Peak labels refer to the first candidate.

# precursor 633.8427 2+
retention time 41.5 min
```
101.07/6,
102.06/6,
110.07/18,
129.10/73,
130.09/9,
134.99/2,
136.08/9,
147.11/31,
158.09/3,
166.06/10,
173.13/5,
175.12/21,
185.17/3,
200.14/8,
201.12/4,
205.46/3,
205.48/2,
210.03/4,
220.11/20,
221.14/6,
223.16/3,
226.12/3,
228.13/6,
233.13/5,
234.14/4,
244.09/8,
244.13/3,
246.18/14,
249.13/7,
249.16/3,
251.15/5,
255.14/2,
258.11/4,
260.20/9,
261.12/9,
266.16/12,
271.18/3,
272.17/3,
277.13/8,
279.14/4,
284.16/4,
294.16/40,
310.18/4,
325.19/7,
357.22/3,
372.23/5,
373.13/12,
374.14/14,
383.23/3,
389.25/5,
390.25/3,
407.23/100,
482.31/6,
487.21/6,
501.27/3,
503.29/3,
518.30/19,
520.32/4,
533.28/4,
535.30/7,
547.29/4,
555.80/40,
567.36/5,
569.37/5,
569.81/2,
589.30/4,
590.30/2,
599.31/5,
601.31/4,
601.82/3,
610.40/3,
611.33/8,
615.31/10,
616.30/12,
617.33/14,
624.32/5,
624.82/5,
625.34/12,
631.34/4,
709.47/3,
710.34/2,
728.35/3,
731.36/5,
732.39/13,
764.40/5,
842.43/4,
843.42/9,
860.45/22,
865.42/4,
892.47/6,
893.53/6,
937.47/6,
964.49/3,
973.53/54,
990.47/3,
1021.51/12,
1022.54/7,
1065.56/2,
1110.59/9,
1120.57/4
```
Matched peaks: 147.11: y1 +K; 246.18: y2 +V; 503.29: y4 +QE; 631.34: y5 +Q; 732.39: y6 +T; 860.45: y7 +Q; 973.53: y8 +L; 1110.59: y9 +H; 555.80: y9++; 294.16: b2 +(+57.02)-VH; 535.30: b4 +LQ; 764.40: b6 +TQ; 892.47: b7 +Q; 1021.51: b8 +E; 1120.57: b9 +V; 130.09: y1-NH3; 357.22: y3-H2O; 842.43: y7-H2O; 843.42: y7-NH3; 547.29: y9-NH3++; 129.10: a1; 266.16: a2; 625.34: p-NH3++; 223.16: int(HL-CO); 251.15: int(HL); 258.11: int(QE); 487.21: int(TQQE); 101.07: Q immonium; 102.06: E immonium; 110.07: H immonium
Possible sequences:
1) (+57.02)-VHLQTQQEVK	0.85
Error: -1.5 ppm
Explained intensity: 47%
Cleavages seen: 9 of 9
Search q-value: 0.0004
Source protein: Mitochondrial dicarboxylate carrier (SLC25A10, Q9UBX3)
Protein's organism: Homo sapiens
Measured neutral mass: 1265.671 Da
Order not fixed by the main ion series: none

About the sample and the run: The specimen is from Homo sapiens. Conditions of this sample: material: anti-Flag immunoprecipitate from whole-cell lysate; extract: Flag affinity pull-down, SDS-PAGE gel bands. The peptides result from digestion with trypsin. Acquired on Q Exactive HF with HCD.